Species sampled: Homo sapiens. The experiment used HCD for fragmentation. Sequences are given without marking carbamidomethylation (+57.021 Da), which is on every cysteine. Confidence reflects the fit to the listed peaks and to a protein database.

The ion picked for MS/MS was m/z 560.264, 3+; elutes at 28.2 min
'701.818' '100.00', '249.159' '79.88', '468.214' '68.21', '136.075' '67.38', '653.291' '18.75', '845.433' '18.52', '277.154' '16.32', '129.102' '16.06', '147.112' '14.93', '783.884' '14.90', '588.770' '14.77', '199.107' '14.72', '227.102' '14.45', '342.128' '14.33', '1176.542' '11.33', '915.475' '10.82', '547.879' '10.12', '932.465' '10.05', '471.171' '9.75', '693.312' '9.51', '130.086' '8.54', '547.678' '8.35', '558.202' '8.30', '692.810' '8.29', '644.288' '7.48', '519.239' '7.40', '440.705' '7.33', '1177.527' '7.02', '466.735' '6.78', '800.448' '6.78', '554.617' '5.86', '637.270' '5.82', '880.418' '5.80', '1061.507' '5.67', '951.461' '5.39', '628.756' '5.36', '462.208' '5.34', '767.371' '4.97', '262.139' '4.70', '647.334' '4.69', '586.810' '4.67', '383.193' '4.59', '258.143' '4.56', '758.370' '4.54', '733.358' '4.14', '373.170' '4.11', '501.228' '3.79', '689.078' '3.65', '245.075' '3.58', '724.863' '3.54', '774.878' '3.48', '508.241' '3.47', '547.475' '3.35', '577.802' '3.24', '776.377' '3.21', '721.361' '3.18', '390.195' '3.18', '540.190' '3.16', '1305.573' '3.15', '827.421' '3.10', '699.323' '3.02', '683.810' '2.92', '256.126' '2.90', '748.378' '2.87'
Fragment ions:
* 129.10 = y1-H2O
* 130.09 = y1-NH3
* 136.08 = Y immonium
* 147.11 = y1
* 199.11 = internal PT
* 227.10 = internal PE
* 245.08 = internal ED
* 249.16 = a2
* 258.14 = internal KE
* 262.14 = y2
* 277.15 = b2
* 342.13 = internal PED
* 373.17 = y3-NH3
* 390.20 = y3
* 466.74 = y8++
* 468.21 = y12+++
* 471.17 = internal PEDE
* 501.23 = y4-H2O
* 519.24 = y4
* 558.20 = internal PEDES
* 588.77 = y10++
* 644.29 = y11-H2O++
* 647.33 = y5
* 653.29 = y11++
* 692.81 = y12-H2O++
* 693.31 = y12-H2O++ isotope
* 701.82 = y12++
* 748.38 = y6
* 827.42 = y7-H2O
* 845.43 = y7
* 932.47 = y8
* 1061.51 = y9
* 1176.54 = y10
* 1305.57 = y11
Putative peptide: YLPEDESPTKEQDK (secure)
Calculated mass: 1677.7734 Da
Explained intensity: 79%
Cleavages seen: 12 of 13
Protein: Armadillo repeat-containing protein 1 (ARMC1, Q9NVT9)
Protein positions: 240-253
Measured neutral mass: 1677.770 Da
Residues whose order the peaks leave open: Y1-L2